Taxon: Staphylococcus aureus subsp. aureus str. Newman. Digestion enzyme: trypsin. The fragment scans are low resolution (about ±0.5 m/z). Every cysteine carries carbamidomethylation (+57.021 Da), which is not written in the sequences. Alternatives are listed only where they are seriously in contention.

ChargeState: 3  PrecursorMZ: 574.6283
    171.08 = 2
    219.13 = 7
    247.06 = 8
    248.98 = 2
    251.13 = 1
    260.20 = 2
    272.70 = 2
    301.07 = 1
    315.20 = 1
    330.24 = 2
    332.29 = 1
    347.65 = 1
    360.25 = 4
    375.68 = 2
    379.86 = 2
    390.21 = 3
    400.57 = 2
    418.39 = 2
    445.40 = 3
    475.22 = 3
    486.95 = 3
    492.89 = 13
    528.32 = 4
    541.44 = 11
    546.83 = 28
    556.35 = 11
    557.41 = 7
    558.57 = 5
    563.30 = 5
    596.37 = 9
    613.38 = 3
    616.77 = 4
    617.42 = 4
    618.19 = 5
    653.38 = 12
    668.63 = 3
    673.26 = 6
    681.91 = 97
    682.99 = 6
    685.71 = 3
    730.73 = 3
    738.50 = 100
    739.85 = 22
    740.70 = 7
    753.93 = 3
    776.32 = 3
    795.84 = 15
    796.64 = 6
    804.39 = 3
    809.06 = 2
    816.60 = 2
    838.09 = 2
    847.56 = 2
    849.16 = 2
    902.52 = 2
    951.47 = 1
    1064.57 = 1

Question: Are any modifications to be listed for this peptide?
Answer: Yes, the peptide is modified: a heavy SILAC label on R15.

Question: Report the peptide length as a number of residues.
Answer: It has 15 residues.

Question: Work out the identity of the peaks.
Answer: 541.44 (y4); 546.83 (y9++); 596.37 (y10++); 653.38 (y11++); 681.91 (y12++); 738.50 (y13++); 492.89 (y13+++); 247.06 (b2); 360.25 (b3); 613.38 (b6-NH3); 219.13 (a2)

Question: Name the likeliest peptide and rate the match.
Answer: DMLGNVMAHLVENIR[Label:13C(6)15N(4)] (confidence 99%)

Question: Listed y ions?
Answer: y4, y9, y10, y11, y12 and y13.

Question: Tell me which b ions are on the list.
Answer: b2 and b3.

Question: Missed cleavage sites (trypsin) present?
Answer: The peptide contains none.

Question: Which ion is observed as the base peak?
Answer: Peak at m/z 738.50, assigned y13++: the last 13 residues (LGNVMAHLVENIR), charge 2+.